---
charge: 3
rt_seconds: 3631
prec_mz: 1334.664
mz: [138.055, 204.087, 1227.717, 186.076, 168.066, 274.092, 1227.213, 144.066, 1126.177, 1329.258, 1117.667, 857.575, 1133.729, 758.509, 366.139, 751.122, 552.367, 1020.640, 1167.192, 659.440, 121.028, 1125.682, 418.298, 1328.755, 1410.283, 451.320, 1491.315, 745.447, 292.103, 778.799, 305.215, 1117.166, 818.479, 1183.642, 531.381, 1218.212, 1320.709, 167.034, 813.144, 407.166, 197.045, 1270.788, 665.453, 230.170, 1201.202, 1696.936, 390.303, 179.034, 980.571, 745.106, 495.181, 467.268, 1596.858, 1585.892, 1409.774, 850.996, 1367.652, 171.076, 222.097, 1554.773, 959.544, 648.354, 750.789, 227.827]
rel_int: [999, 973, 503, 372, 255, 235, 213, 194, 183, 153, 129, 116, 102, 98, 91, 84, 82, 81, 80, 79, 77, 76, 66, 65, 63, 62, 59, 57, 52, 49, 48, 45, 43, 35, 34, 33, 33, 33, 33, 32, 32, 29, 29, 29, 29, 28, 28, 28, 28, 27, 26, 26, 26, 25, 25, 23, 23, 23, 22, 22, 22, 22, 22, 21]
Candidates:
#1 (+304.21)-LLQVVYLHSNN(+1751.62)ITK(+304.21), 90%
Modifications: a TMTpro tag on the N-terminus, an N-glycan of composition HexNAc4Hex4NeuAc1 on N11 and a TMTpro tag on K14; Calculated mass: 4000.9635 Da; Matched intensity: 82%; Species: Homo sapiens; Observed mass: 4000.970 Da
Fragment matches:
138.06 oxonium HexNAc fragment
144.07 oxonium HexNAc fragment
168.07 oxonium HexNAc-2H2O
186.08 oxonium HexNAc-H2O
204.09 oxonium HexNAc
274.09 oxonium NeuAc-H2O
292.10 oxonium NeuAc
305.22 whole tag
366.14 oxonium HexHexNAc
390.30 a1
418.30 b1
451.32 y1
531.38 b2
552.37 y2
659.44 b3
665.45 y3
750.79 Y0^3
758.51 b4
818.48 Y1^3
857.58 b5
980.57 y6
1020.64 b6
1125.68 Y0^2
1126.18 Y0^2+i
1133.73 b7
1227.21 Y1^2
1227.72 Y1^2+i
1270.79 b8
1328.76 Y2^2
1329.26 Y2^2+i
1409.77 Y3^2
1410.28 Y3^2+i
1585.89 b11

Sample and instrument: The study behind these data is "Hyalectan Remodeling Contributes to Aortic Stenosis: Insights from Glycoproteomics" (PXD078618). The sample originates from Homo sapiens. Experimental condition: material: aortic valve leaflet; extract: guanidine HCl extract, glycopeptide enriched (HILIC-Z); multiplexed groups: control valve, noncalcified and calcified regions of diseased valve, pooled reference. Cleavage enzyme: trypsin. Acquisition details: instrument Orbitrap Ascend, fragmentation HCD.